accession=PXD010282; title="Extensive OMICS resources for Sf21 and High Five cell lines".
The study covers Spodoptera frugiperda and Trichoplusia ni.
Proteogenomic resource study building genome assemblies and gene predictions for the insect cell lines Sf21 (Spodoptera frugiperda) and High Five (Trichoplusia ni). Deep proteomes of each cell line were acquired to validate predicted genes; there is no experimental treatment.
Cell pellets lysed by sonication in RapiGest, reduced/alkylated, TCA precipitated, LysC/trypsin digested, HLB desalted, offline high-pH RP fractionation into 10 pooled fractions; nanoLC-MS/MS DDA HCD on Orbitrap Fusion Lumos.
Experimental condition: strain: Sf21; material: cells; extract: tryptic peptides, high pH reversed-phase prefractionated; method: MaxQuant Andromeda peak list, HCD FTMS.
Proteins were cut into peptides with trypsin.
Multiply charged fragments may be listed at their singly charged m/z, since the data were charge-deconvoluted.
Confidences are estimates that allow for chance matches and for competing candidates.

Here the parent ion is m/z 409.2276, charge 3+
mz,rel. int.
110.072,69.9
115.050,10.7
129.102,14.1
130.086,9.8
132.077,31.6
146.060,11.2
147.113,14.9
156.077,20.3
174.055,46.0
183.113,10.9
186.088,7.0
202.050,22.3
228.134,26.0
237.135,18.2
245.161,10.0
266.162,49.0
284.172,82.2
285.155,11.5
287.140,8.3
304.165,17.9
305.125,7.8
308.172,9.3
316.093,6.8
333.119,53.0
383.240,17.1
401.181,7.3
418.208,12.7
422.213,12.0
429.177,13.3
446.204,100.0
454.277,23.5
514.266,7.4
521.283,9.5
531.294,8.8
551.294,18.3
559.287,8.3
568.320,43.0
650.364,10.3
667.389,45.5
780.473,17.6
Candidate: INW(diox)IVNAVHK
How sure: 90%
Not ruled out: none
Modifications: dioxidation on W3
Elemental formula: C56H88N16O15
Theoretical neutral mass: 1224.6615 Da
Precursor error: -0.4 ppm
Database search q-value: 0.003
Order taken from the database: I1-N2
Peak identities: 446.204 is b3+; 284.172 is y2+; 110.072 is Imm-H; 333.119 is NW(diox) internal; 266.162 is y2-H2O+; 667.389 is y6+; 568.320 is y5+; 228.134 is b2+; 454.277 is y4+; 551.294 is y5-NH3+; 237.135 is VH internal; 780.473 is y7+; 383.240 is y3+; 147.113 is y1+; 129.102 is y1-H2O+; 429.177 is b3-NH3+; 418.208 is a3+; 422.213 is NAVH internal; 285.155 is VNA internal; 650.364 is y6-NH3+; 130.086 is y1-NH3+; 308.172 is AVH internal; 531.294 is a4+; 559.287 is b4+; 305.125 is NW(diox)-CO internal; 186.088 is NA internal